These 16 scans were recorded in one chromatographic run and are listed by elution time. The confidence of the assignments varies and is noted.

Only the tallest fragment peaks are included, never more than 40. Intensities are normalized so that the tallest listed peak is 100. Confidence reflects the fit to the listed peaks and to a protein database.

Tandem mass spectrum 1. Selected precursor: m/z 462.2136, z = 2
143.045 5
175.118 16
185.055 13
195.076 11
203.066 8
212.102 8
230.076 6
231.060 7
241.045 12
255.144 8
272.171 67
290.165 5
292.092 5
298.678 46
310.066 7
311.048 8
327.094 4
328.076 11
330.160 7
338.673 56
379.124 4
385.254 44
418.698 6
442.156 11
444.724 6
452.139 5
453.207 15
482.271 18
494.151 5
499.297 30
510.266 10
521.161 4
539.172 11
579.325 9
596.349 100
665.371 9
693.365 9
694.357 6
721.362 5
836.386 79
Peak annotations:
| m/z | ion |
|---|---|
| 175.118 | y1 |
| 195.076 | N(-17.03)P internal |
| 203.066 | a2 |
| 212.102 | PN internal |
| 231.060 | b2 |
| 255.144 | y2-NH3 |
| 272.171 | y2 |
| 290.165 | y5-NH3 2+ |
| 298.678 | y5 2+ |
| 310.066 | b3-H2O |
| 311.048 | b3-NH3 |
| 328.076 | b3 |
| 338.673 | y6-NH3 2+ |
| 385.254 | y3 |
| 453.207 | precursor-H2O 2+ |
| 482.271 | y4-NH3 |
| 499.297 | y4 |
| 521.161 | b5-H2O |
| 539.172 | b5 |
| 579.325 | y5-NH3 |
| 596.349 | y5 |
| 693.365 | y6 |
ID: DDN(-17.03)PNLPR
Probability: 0.75

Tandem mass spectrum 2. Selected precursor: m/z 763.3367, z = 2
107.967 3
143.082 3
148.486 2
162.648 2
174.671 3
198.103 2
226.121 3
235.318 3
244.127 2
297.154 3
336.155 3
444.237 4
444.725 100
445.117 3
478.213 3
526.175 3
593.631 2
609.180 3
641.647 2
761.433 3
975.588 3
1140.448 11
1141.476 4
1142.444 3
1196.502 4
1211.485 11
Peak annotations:
| m/z | ion |
|---|---|
| 143.082 | b2 |
| 226.121 | b3-H2O |
| 244.127 | b3 |
| 297.154 | b4-H2O |
| 478.213 | y4 |
| 1140.448 | y9 |
| 1211.485 | y10 |
ID: AATAATC(+57.02)C(+57.02)QLSEDK
Probability: 0.90

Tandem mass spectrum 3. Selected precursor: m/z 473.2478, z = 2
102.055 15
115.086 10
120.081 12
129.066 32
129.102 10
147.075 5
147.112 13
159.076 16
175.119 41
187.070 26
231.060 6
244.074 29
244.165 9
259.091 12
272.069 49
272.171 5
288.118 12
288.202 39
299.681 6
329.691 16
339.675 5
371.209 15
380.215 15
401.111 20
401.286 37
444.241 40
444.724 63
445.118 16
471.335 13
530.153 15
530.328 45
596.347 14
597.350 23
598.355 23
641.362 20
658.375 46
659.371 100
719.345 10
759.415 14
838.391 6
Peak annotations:
| m/z | ion |
|---|---|
| 102.055 | Imm-E |
| 129.102 | y1-H2O |
| 147.112 | y1 |
| 159.076 | a2 |
| 187.070 | b2 |
| 288.118 | b3 |
| 329.691 | y6 2+ |
| 371.209 | y7-H2O 2+ |
| 380.215 | y7 2+ |
| 658.375 | y6 |
| 759.415 | y7 |
ID: DATPTELAK
Probability: 0.35

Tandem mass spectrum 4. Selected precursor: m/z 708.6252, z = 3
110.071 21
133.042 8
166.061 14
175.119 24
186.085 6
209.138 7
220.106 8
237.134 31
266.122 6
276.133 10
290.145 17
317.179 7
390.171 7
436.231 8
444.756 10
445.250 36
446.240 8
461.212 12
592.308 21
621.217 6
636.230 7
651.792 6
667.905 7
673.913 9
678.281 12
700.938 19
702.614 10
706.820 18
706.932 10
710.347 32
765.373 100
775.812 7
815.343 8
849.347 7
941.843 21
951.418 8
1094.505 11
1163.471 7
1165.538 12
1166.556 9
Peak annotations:
| m/z | ion |
|---|---|
| 110.071 | Imm-H |
| 133.042 | Imm-C(cam) |
| 175.119 | y1 |
| 290.145 | y2 |
| 678.281 | y5 |
| 702.614 | precursor-NH3 3+ |
| 815.343 | y6 |
| 849.347 | y13 2+ |
ID: AGC(+57.02)HFYAVC(+57.02)NQHC(+57.02)DIDR as its M+1 isotope
Probability: 0.45
Other contenders: AGC(+57.02)HFYAVC(+57.02)N(+0.98)QHC(+57.02)DIDR - 0.10

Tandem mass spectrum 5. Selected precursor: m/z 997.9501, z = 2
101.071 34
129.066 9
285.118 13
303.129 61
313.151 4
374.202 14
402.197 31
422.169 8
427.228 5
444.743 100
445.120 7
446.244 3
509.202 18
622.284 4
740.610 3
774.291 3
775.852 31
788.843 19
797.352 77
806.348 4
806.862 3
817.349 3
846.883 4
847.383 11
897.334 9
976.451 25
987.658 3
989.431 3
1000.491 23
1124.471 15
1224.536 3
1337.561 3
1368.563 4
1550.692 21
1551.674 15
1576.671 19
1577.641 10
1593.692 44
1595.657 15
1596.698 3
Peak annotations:
| m/z | ion |
|---|---|
| 101.071 | Imm-Q |
| 285.118 | b3-H2O |
| 303.129 | b3 |
| 313.151 | PQS internal |
| 374.202 | a4 |
| 402.197 | b4 |
| 422.169 | y3 |
| 509.202 | y4 |
| 622.284 | y5 |
| 788.843 | y13-NH3 2+ |
| 797.352 | y13 2+ |
| 846.883 | y14 2+ |
| 897.334 | y7 |
| 989.431 | precursor-NH3 2+ |
| 1124.471 | y9 |
| 1576.671 | y13-NH3 |
| 1593.692 | y13 |
ID: SSQVPQSR(+0.98)NIC(+57.02)DISC(+57.02)DK
Probability: 0.85

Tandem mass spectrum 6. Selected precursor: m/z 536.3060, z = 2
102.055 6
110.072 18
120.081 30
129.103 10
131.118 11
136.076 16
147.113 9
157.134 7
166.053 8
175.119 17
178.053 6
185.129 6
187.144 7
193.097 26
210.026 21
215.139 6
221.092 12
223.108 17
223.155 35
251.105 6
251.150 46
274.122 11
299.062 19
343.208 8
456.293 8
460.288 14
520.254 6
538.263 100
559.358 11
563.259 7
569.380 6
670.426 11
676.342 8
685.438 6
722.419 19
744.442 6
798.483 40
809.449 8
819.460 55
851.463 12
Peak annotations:
| m/z | ion |
|---|---|
| 175.119 | y1 |
| 274.122 | b2 |
| 343.208 | y3 |
| 456.293 | y4 |
| 569.380 | y5 |
| 670.426 | y6 |
| 798.483 | y8 |
ID: LC(+57.02)GATLIAPR
Probability: 0.99

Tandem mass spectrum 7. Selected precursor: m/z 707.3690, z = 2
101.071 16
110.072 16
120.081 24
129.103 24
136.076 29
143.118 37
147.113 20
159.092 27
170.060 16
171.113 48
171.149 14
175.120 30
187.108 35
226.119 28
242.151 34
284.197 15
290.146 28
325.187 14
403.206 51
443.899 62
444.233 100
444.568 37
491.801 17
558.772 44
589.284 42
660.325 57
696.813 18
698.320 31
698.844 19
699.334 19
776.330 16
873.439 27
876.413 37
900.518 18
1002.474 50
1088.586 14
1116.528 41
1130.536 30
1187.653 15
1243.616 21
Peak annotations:
| m/z | ion |
|---|---|
| 101.071 | Imm-Q |
| 143.118 | a2 |
| 159.092 | Imm-W |
| 171.113 | b2 |
| 175.120 | y1 |
| 284.197 | b3 |
| 403.206 | y4 |
| 589.284 | y5 |
| 660.325 | y6 |
| 698.844 | precursor-NH3 2+ |
| 873.439 | y8 |
| 1002.474 | y9 |
| 1130.536 | y10 |
| 1243.616 | y11 |
ID: AVLQENVAWGNGR
Probability: 0.99

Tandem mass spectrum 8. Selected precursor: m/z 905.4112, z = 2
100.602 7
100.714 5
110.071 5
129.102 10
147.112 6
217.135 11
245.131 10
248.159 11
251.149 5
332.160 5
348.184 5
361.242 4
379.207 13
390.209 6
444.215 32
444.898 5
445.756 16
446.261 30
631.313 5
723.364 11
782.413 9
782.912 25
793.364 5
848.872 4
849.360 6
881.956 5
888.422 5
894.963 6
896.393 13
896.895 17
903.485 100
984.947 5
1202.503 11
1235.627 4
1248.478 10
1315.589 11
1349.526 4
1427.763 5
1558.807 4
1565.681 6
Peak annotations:
| m/z | ion |
|---|---|
| 129.102 | y1-H2O |
| 147.112 | y1 |
| 217.135 | a2 |
| 245.131 | b2 |
| 332.160 | b3 |
| 348.184 | y3 |
| 848.872 | y14 2+ |
| 896.393 | precursor-H2O 2+ |
| 896.895 | precursor-NH3 2+ |
| 1202.503 | y10 |
| 1248.478 | b10 |
| 1315.589 | y11 |
| 1349.526 | b11 |
| 1565.681 | y13 |
ID: IMSYIC(+57.02)SQQDTLSNK, carrying a sodium ion in place of a proton (+21.982 Da) at an undetermined site
Probability: 0.90

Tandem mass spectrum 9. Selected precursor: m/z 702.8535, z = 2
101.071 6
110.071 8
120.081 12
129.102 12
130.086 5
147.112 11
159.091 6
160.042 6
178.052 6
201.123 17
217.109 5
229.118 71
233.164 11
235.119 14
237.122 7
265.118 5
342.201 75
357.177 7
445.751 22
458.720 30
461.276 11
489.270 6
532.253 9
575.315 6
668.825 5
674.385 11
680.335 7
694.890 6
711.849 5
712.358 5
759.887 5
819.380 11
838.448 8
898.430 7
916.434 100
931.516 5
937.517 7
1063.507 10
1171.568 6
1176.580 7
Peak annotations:
| m/z | ion |
|---|---|
| 101.071 | Imm-Q |
| 120.081 | Imm-F |
| 129.102 | y1-H2O |
| 130.086 | y1-NH3 |
| 147.112 | y1 |
| 201.123 | a2 |
| 229.118 | b2 |
| 342.201 | b3 |
| 458.720 | y9 2+ |
| 461.276 | a4 |
| 489.270 | b4 |
| 532.253 | y10 2+ |
| 819.380 | y8 |
| 898.430 | y9-H2O |
| 916.434 | y9 |
| 1063.507 | y10 |
| 1176.580 | y11 |
ID: VELFPN(+0.98)GQSVGEK
Probability: 0.80

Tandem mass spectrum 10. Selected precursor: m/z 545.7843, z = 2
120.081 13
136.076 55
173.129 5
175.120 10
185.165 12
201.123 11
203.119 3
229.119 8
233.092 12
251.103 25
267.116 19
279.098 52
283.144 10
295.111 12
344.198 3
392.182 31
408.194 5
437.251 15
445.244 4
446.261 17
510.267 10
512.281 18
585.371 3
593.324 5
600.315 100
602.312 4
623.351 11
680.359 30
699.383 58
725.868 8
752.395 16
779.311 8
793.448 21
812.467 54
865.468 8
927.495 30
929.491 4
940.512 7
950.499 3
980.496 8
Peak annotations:
| m/z | ion |
|---|---|
| 136.076 | Imm-Y |
| 175.120 | y1 |
| 201.123 | DL-CO internal |
| 229.119 | DL internal |
| 251.103 | a2 |
| 279.098 | b2 |
| 392.182 | b3 |
| 437.251 | y3 |
| 600.315 | y4 |
| 699.383 | y5 |
| 812.467 | y6 |
| 927.495 | y7 |
ID: YDLVYYVR
Probability: 0.99

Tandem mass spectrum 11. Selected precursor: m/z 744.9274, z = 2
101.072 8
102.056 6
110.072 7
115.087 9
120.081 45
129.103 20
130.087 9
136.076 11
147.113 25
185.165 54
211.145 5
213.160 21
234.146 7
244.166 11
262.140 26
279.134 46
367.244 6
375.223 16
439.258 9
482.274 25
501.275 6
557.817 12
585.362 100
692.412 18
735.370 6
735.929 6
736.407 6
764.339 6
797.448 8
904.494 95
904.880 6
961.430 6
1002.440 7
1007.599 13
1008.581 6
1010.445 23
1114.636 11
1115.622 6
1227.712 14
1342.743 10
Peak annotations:
| m/z | ion |
|---|---|
| 129.103 | y1-H2O |
| 130.087 | y1-NH3 |
| 147.113 | y1 |
| 211.145 | b2 |
| 262.140 | y2 |
| 367.244 | b3 |
| 375.223 | y3 |
| 439.258 | DPLL internal |
| 482.274 | b4 |
| 501.275 | b9 2+ |
| 557.817 | b10 2+ |
| 585.362 | y5 |
| 692.412 | b6 |
| 735.929 | precursor-H2O 2+ |
| 736.407 | precursor-NH3 2+ |
| 797.448 | y7 |
| 904.494 | b8 |
| 1114.636 | b10 |
| 1227.712 | b11 |
| 1342.743 | b12 |
ID: PLRDPLPDPLLDK
Probability: 0.99

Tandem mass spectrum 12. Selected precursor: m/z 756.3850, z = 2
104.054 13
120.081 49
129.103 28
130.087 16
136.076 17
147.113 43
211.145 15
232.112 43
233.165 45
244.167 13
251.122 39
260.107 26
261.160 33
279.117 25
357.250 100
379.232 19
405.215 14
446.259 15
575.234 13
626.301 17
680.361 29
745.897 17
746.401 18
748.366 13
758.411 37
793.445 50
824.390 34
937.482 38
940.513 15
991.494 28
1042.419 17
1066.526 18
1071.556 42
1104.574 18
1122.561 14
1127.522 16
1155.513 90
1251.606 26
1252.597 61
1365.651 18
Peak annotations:
| m/z | ion |
|---|---|
| 120.081 | Imm-F |
| 129.103 | y1-H2O |
| 130.087 | y1-NH3 |
| 147.113 | y1 |
| 233.165 | a2 |
| 261.160 | b2 |
| 357.250 | y3 |
| 626.301 | y10 2+ |
| 1042.419 | b8 |
| 1122.561 | y9 |
| 1127.522 | a9 |
| 1155.513 | b9 |
| 1251.606 | y10 |
| 1365.651 | b11 |
ID: FLEQEC(+57.02)NVLPLK with a sodium ion in place of a proton (+21.982 Da) (unlocalised)
Probability: 0.40

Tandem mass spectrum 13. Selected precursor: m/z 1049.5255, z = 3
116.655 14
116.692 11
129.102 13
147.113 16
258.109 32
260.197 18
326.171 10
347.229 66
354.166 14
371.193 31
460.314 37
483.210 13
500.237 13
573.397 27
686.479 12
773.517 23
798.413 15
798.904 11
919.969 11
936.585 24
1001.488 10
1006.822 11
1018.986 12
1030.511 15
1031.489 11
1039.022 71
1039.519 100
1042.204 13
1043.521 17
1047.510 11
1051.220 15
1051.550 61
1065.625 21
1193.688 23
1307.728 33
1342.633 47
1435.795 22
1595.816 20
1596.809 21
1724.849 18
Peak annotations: -
ID: unknown

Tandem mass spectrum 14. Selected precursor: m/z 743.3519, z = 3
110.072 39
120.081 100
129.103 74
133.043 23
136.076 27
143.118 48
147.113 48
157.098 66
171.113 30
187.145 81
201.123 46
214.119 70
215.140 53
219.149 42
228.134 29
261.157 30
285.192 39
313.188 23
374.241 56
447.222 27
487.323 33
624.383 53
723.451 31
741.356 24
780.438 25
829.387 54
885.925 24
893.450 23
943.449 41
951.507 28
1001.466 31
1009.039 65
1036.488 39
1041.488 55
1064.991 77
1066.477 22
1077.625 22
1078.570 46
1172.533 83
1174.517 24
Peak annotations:
| m/z | ion |
|---|---|
| 110.072 | Imm-H |
| 129.103 | a2 |
| 133.043 | Imm-C(cam) |
| 147.113 | y1 |
| 157.098 | b2 |
| 228.134 | b3 |
| 261.157 | y2 |
| 374.241 | y3 |
| 487.323 | y4 |
| 624.383 | y5 |
| 723.451 | y6 |
| 829.387 | y13 2+ |
| 885.925 | y14 2+ |
| 943.449 | y15 2+ |
| 1036.488 | y17 2+ |
| 1064.991 | y18 2+ |
ID: VGADDLC(+57.02)QEC(+57.02)EDIVHILNK
Probability: 0.99

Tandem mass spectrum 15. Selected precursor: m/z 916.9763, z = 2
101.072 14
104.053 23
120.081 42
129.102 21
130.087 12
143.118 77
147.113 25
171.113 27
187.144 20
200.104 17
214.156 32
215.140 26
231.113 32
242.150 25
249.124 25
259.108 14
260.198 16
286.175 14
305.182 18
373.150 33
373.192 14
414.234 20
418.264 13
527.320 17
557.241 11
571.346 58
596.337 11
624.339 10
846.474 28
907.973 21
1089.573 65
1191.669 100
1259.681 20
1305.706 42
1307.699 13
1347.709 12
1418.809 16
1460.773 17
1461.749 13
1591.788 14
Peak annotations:
| m/z | ion |
|---|---|
| 101.072 | a1 |
| 104.053 | Imm-M |
| 120.081 | Imm-F |
| 129.102 | y1-H2O |
| 130.087 | y1-NH3 |
| 143.118 | GI-CO internal |
| 147.113 | y1 |
| 171.113 | GI internal |
| 214.156 | a2 |
| 242.150 | b2 |
| 260.198 | y2 |
| 373.192 | b3 |
| 557.241 | b5-NH3 |
| 571.346 | y5 |
| 846.474 | y7 |
| 907.973 | precursor-H2O 2+ |
| 1089.573 | y9 |
| 1259.681 | y11 |
| 1591.788 | y14 |
ID: QLMNSGIGWFQPDVLK
Probability: 0.99

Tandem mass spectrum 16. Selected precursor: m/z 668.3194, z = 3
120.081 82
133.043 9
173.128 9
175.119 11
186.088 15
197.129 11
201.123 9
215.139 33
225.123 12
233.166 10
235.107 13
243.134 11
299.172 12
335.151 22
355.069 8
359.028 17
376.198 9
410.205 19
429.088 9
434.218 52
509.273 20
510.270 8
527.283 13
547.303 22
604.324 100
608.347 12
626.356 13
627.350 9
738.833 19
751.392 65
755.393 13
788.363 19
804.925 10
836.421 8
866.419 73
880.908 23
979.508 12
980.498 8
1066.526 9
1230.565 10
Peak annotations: -
ID: unknown

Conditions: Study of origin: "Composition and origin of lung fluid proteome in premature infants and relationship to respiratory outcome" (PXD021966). Derived from Homo sapiens. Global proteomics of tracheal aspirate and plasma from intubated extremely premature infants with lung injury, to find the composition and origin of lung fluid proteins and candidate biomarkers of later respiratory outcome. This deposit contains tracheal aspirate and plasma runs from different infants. Sample conditions: material: tracheal aspirate; clinical group: intubated premature infant with lung injury. Proteins were cut into peptides with trypsin. The fragmentation method was HCD, and the measurements were made on Q Exactive.